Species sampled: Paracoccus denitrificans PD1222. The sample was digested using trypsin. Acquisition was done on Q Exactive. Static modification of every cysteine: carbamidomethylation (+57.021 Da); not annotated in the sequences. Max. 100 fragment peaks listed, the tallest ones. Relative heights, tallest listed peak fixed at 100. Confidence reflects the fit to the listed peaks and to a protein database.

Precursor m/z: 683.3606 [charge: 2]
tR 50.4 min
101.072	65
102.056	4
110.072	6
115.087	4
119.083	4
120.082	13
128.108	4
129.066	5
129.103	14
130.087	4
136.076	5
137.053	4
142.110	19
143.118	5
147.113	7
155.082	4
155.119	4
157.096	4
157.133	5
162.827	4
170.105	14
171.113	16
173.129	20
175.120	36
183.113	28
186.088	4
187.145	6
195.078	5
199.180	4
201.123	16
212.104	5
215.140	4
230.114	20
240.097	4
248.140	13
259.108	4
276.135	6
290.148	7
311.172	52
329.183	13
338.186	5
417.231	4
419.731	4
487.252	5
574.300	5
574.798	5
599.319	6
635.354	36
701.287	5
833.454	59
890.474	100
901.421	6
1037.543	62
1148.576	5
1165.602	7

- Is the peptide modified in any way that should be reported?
  No, nothing to report.

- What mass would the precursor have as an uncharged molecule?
  M = (m/z − 1.00728) × 2 = 1364.707 Da.

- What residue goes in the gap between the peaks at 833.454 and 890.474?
  Gap: 57.020 | Match: glycine (G) | Residue mass: 57.021

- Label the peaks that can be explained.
  y1	175.120
y2	338.186
y5	635.354
y7	833.454
y7^2	417.231
y8	890.474
y9	1037.543
y10	1165.602
b2	201.123
b3	329.183
y10-NH3	1148.576
y10-H2O^2	574.300
y10-NH3^2	574.798
b2-H2O	183.113
b3-H2O	311.172
a2	173.129
int(GP)	155.082
int(TQ-H2O)	212.104
int(TQ)	230.114
int(QF-CO)	248.140
int(QF)	276.135
imm(Q)	101.072
imm(F)	120.082
imm(Y)	136.076

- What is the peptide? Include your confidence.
  1) VTQFGPTPTVYR - very high, 99%

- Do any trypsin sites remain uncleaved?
  Missed cleavages: none.